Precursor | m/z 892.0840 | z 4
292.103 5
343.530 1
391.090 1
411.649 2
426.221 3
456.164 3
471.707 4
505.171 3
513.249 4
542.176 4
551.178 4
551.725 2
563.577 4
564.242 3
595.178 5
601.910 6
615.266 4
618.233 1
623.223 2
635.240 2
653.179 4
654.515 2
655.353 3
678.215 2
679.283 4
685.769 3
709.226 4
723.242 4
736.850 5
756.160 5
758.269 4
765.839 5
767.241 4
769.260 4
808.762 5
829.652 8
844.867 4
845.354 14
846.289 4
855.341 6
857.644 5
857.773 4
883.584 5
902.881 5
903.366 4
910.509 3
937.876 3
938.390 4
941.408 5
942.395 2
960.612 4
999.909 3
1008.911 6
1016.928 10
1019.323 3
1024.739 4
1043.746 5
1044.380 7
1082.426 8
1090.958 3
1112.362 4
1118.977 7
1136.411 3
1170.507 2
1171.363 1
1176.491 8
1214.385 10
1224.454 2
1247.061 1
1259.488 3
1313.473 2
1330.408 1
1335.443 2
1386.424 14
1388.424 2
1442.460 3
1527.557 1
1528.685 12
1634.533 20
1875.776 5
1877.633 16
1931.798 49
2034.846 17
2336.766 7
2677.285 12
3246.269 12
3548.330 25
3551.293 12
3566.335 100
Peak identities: [(1931.798, "y(18)"), (1634.533, "b(13)"), (1877.633, "b(16)"), (1386.424, "b(11)"), (1528.685, "y(14)"), (1214.385, "b(9)"), (1016.928, "y(19)^2"), (1176.491, "y(22)^2"), (2336.766, "b(20)"), (1118.977, "y(21)^2"), (601.910, "y(16)^3"), (808.762, "b(13)-H2O^2"), (941.408, "y(9)"), (1043.746, "y(28)^3"), (615.266, "y(11)^2"), (563.577, "y(15)^3"), (513.249, "y(5)"), (767.241, "b(12)^2"), (846.289, "b(14)^2"), (844.867, "y(15)^2"), (1024.739, "y(27)^3"), (1112.362, "b(19)^2"), (937.876, "y(17)^2"), (426.221, "y(4)"), (1019.323, "b(17)^2"), (1224.454, "b(21)-NH3^2")]
Best candidate: C[Cysteinyl]VDGRC[Carbamidomethyl]EC[Carbamidomethyl]DDGFTGADC[Carbamidomethyl]GELKC[Carbamidomethyl]PNGC[Carbamidomethyl]SGHGR
P(correct): 80%
Other candidates: other (20%)
Observed mass: 3564.307 Da

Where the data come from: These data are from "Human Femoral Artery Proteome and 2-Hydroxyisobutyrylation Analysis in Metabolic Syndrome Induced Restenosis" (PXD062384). Origin (species): Homo sapiens. Protease used: trypsin. Tandem mass spectra were obtained on timsTOF Pro. Fragment peaks have been charge-reduced to 1+ wherever their charge could be determined.